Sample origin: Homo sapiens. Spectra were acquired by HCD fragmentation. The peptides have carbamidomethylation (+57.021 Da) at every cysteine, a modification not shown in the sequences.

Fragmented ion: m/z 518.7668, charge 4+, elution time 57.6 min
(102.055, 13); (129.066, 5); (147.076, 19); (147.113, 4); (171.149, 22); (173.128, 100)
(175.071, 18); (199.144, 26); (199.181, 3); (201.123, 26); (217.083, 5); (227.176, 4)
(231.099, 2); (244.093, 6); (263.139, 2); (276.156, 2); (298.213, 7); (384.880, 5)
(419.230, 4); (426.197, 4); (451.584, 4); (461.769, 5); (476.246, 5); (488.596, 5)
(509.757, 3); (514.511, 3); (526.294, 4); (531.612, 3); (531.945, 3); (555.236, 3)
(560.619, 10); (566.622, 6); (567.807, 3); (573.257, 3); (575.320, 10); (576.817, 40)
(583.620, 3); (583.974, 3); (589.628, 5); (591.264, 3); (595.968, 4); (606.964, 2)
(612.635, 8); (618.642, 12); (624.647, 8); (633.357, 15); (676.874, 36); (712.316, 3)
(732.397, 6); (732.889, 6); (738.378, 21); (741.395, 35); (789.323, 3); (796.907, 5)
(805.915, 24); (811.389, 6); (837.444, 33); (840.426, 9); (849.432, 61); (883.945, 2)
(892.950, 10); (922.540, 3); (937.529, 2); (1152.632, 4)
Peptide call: SLSSSEESITEYKQKVEK
P(correct): 0.99
Mods: none; Chemical formula: C88H146N22O35; Theoretical neutral mass: 2071.0321 Da; Error: +2.9 ppm; Backbone bonds with an ion: 13 of 17; Protein's organism: Homo sapiens
Identified fragments: y1 = 147.113, y2 = 276.156, y7 = 922.540, y7 2+ = 461.769, y8 2+ = 526.294, y9 = 1152.632, y9 2+ = 576.817, y9 3+ = 384.880, y10 2+ = 633.357, y11 2+ = 676.874, y11 3+ = 451.584, y12 2+ = 741.395, y13 2+ = 805.915, y14 2+ = 849.432, y15 2+ = 892.950, y16 3+ = 624.647, b2 = 201.123, b6 = 591.264, b15 3+ = 566.622, y9-H2O 2+ = 567.807, y12-H2O 2+ = 732.397, y12-NH3 2+ = 732.889, y13-H2O 2+ = 796.907, y15-H2O 2+ = 883.945, b6-H2O = 573.257, b8-H2O = 789.323, a2 = 173.128, precursor-NH3 4+ = 514.511, int SS-CO = 147.076, int SS = 175.071, int SE = 217.083, int TE = 231.099, imm. E = 102.055